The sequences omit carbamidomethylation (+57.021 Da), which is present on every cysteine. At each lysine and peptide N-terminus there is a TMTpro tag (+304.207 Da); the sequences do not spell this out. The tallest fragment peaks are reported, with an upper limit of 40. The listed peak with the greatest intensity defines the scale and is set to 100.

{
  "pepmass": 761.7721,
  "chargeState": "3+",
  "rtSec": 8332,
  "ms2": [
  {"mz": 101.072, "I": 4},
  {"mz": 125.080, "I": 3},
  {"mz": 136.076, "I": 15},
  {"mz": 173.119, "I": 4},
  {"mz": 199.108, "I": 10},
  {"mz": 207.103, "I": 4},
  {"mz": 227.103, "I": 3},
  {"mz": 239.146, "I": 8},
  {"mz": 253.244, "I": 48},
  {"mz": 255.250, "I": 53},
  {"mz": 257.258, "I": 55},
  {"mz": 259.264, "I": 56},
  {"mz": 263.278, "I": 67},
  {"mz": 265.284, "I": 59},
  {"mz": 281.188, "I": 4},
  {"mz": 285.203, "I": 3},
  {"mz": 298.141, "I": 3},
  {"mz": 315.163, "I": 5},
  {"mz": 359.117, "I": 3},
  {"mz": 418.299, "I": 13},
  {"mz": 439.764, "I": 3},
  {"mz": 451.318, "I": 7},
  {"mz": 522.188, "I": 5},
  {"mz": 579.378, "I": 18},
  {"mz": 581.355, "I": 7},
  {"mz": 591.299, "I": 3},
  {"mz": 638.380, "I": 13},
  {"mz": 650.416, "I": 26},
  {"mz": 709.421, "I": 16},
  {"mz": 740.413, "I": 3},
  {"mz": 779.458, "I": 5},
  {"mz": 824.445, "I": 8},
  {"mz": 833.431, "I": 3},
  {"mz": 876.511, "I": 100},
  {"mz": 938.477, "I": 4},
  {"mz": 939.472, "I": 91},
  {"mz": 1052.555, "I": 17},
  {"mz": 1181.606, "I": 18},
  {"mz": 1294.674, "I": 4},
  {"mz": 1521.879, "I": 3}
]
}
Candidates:
1. IYGADDIELLPEAQK (90%)
PTMs: only the fixed ones; Backbone bonds with an ion: 14 of 14; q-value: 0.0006; Measured neutral mass: 2282.294 Da
Explained peaks:
101.072	imm Q
136.076	imm Y
199.108	int(PE-28)
227.103	int(PE)
298.141	int(PEA)
359.117	int(GADD)
418.299	b1
451.318	y1
579.378	y2
581.355	b2
638.380	b3
650.416	y3
709.421	b4
779.458	y4
824.445	b5
876.511	y5
939.472	b6
1052.555	b7
1181.606	b8
1294.674	b9

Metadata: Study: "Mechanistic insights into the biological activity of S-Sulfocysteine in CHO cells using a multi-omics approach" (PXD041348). Sampled organism(s): Cricetulus griseus. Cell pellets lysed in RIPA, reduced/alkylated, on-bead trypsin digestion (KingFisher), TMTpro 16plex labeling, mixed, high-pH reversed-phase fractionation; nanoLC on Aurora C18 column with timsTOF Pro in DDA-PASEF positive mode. The peptides result from digestion with trypsin. Which instrument? timsTOF Pro.